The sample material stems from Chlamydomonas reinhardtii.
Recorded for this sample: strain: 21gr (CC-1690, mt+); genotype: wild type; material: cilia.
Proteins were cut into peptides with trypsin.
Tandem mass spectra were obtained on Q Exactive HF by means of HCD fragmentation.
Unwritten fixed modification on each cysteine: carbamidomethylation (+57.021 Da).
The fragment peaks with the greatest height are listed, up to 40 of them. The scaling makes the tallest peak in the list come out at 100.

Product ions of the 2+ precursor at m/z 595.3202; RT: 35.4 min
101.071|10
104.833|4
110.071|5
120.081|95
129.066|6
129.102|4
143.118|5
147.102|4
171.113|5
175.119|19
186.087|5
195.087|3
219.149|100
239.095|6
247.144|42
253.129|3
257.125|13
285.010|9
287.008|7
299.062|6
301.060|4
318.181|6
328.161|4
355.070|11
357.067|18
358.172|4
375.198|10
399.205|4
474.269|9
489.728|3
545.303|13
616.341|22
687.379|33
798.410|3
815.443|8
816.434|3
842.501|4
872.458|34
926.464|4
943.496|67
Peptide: FVAGQAAAVAER
Estimated confidence: 99%
Formula: C52H84N16O16 | Intensity explained: 84% | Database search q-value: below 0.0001 | Protein match: Uncharacterized protein (CHLRE_02g145850v5, A8J0X0) | Residues: 426-437 | Taxon: Chlamydomonas reinhardtii | Observed mass: 1188.626 Da | Residues the ladder does not order: F1-V2, A10-E11
Assignments: {"imm Q": 101.071, "imm F": 120.081, "internal-AG": 129.066, "internal-VA-CO": 143.118, "internal-VA": 171.113, "y1+": 175.119, "internal-GQ": 186.087, "a2+": 219.149, "b2+": 247.144, "internal-AGQ": 257.125, "b3+": 318.181, "internal-AGQA": 328.161, "y3-NH3+": 358.172, "b4+": 375.198, "y4+": 474.269, "y5+": 545.303, "y6+": 616.341, "y7+": 687.379, "b9-NH3+": 798.410, "b9+": 815.443, "y9+": 872.458, "y10-NH3+": 926.464, "y10+": 943.496}